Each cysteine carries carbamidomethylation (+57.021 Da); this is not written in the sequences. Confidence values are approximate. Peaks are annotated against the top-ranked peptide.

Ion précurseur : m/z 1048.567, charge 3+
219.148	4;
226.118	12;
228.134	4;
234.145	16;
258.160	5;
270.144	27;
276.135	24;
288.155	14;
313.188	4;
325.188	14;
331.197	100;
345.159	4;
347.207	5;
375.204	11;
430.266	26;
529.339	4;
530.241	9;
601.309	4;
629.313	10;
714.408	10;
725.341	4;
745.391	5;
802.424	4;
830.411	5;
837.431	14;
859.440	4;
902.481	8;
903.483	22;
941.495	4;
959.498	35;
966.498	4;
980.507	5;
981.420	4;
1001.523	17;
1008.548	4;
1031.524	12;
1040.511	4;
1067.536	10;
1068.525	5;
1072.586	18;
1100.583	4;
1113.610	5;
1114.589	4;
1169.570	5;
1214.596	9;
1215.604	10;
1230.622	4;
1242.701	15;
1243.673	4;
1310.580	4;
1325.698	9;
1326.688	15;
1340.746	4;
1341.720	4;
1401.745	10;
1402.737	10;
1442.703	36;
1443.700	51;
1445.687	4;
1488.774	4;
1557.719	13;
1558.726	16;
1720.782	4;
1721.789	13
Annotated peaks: 234.145 -> y2, 331.197 -> y3, 430.266 -> y4, 529.339 -> y5, 714.408 -> y8, 902.481 -> y10, 959.498 -> y11, 1072.586 -> y12, 1242.701 -> y14, 288.155 -> b3, 802.424 -> b8, 903.483 -> b9, 1113.610 -> b11, 1340.746 -> b13, 313.188 -> y3-18, 941.495 -> y11-18, 270.144 -> b3-18, 228.134 -> internal IN, 325.188 -> internal PIN, 375.204 -> internal NLF
Possible sequences:
1) STVITDGKTPINLFNTAQGLIGGMGGAVVPSK | 0.90
Modified residues: none; Calculated monoisotopic mass: 3142.6696 Da; Explained intensity: 46%; Bonds covered: 14 of 31; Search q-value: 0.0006; Neutral mass: 3142.679 Da

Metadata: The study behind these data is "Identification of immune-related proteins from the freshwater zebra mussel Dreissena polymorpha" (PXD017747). Species: Dreissena polymorpha. Proteins were subjected to digestion with trypsin. The peptides were measured on Q Exactive HF.